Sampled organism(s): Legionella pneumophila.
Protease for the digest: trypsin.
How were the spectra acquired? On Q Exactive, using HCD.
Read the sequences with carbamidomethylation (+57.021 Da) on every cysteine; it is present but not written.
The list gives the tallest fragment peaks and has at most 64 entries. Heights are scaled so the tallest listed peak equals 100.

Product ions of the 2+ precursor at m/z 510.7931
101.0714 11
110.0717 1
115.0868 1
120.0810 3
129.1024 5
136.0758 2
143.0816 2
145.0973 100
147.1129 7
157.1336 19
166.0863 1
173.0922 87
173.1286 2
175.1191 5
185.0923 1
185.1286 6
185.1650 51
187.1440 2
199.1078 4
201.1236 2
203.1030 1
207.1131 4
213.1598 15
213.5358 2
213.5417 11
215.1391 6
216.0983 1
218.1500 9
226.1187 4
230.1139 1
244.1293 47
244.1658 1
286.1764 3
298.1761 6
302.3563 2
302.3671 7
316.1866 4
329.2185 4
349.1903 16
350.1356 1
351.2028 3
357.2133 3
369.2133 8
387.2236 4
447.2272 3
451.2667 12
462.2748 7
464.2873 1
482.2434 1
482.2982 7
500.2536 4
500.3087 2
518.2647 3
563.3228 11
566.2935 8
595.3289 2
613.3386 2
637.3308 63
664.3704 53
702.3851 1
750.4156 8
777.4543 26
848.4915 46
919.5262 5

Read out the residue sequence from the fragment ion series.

With m/z 510.7931 and charge 2+, the precursor has a neutral mass of 1019.572 Da.

Here is the y series, read from the C-terminus and starting from water plus a proton (19.018):
y1 147.1129: +128.0951 = K
y2 218.1500: +71.0371 = A
y3 349.1903: +131.0403 = M
y4 462.2748: +113.0845 = L/I
y5 563.3228: +101.0480 = T
y6 664.3704: +101.0476 = T
y7 777.4543: +113.0839 = L/I
y8 848.4915: +71.0372 = A
y9 919.5262: +71.0347 = A
From the last y ion up to MH+: 101.05 = T

b-ion ladder, read starting at the N-terminus, from a single proton (1.007):
b2 173.0922: +172.0849 = possibly A + T
b3 244.1293: +71.0371 = A
b4 357.2133: +113.0840 = L/I

The sequence assigned to this spectrum is TAAITTIMAK, and its computed mass is 1019.569 Da. Note that the steps do not separate L from I.

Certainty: very strong
Matched peaks:
| m/z | ion |
|---|---|
| 147.11 | y1 |
| 218.15 | y2 |
| 349.19 | y3 |
| 462.27 | y4 |
| 563.32 | y5 |
| 664.37 | y6 |
| 777.45 | y7 |
| 848.49 | y8 |
| 919.53 | y9 |
| 173.09 | b2 |
| 244.13 | b3 |
| 357.21 | b4 |
| 129.10 | y1-18 |
| 201.12 | y2-17 |
| 451.27 | y9-18^2 |
| 226.12 | b3-18 |
| 145.10 | a2 |
| 329.22 | a4 |
| 115.09 | internal AA-28 |
| 143.08 | internal AA |
| 157.13 | internal AI-28 |
| 185.09 | internal TT-18 |
| 185.13 | internal AI |
| 187.14 | internal IT-28 |
| 203.10 | internal TT |
| 215.14 | internal IT |
| 286.18 | internal AIT |
| 298.18 | internal ITT-18 |
| 316.19 | internal ITT |
| 387.22 | internal AITT |
| 447.23 | internal TTIM |